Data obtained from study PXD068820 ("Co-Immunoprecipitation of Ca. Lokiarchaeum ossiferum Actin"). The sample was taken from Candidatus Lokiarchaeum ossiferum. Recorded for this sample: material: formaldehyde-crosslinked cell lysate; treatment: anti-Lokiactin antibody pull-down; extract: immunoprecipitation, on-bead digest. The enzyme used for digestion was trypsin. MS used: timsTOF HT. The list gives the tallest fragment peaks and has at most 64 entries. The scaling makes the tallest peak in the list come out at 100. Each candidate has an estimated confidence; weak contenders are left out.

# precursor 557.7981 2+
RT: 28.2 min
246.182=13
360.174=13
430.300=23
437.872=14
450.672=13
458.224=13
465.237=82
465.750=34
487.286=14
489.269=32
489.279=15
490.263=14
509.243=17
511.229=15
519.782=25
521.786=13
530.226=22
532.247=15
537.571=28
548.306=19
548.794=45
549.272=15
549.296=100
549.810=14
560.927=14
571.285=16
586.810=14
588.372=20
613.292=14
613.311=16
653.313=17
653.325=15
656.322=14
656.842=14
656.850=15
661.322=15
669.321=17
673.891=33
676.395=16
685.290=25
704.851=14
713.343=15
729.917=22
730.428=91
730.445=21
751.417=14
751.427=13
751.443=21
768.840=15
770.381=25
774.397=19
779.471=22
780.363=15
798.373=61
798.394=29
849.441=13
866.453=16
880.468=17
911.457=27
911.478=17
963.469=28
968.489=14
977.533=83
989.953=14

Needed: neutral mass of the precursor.
1113.582 Da, which is the difference m/z − 1.00728 multiplied by 2.

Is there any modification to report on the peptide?
Nope.

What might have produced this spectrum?
HPEYGTLIGK
Reliability: confident, 99%
Alternatives: nothing close

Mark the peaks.
430.300  y4
588.372  y6
751.443  y7
880.468  y8
977.533  y9
489.269  y9^2+
685.290  b6
798.373  b7
911.457  b8
968.489  b9
780.363  b7-H2O
770.381  a7
548.794  prec-H2O^2+
549.296  prec-NH3^2+
661.322  internal PEYGTL

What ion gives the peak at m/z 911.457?
m/z 911.457 is b8: the first 8 residues (HPEYGTLI), charge 1+.